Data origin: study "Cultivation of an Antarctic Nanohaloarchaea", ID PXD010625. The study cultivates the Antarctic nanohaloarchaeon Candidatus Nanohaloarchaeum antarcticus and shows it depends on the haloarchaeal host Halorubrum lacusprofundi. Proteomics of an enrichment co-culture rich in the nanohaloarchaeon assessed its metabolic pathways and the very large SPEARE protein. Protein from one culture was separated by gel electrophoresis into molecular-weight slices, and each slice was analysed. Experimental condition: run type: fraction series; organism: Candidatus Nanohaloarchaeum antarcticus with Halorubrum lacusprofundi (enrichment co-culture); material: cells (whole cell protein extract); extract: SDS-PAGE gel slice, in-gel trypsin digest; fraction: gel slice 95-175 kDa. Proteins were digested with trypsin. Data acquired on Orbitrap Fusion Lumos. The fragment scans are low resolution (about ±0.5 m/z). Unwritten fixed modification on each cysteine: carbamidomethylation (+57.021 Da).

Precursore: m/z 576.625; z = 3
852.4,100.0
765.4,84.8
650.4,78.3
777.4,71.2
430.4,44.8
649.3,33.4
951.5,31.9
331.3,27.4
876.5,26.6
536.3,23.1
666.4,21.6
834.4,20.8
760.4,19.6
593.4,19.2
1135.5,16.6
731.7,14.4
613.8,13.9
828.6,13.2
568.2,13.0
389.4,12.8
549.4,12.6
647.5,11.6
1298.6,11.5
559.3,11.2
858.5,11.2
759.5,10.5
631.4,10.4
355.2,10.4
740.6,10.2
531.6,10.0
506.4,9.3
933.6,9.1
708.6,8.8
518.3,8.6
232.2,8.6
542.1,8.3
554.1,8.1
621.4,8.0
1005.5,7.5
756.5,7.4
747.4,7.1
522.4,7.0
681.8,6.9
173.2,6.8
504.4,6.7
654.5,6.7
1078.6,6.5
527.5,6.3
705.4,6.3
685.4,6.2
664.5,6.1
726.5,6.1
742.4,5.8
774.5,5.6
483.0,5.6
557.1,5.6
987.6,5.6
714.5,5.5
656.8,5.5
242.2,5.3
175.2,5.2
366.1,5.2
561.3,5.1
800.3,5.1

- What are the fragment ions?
  175.2 y1 +R, 232.2 y2 +G, 331.3 y3 +V, 430.4 y4 +V, 593.4 y5 +Y, 650.4 y6 +G, 765.4 y7 +D, 852.4 y8 +S, 951.5 y9 +V, 800.3 y14++, 536.3 b4, 649.3 b5 +L, 389.4 b6++ +Q, 876.5 b7 +V, 1078.6 b9 +SD, 1135.5 b10 +G, 568.2 b10++, 1298.6 b11 +Y, 747.4 y7-H2O, 834.4 y8-H2O, 933.6 y9-H2O, 518.3 b4-H2O, 631.4 b5-H2O, 759.5 b6-H2O, 760.4 b6-NH3, 858.5 b7-H2O, 559.3 b10-H2O++, 621.4 a5, 531.6 y10-H2O++ or b9-NH3++, 777.4 b6 or b14++

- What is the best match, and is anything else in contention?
  1. KDYELQVSDGYVVGR [confident]

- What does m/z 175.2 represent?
  mz=175.2; ion=y1; description=the last residue (R), charge 1+

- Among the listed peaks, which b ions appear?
  b4, b5, b6, b7, b9, b10 and b11.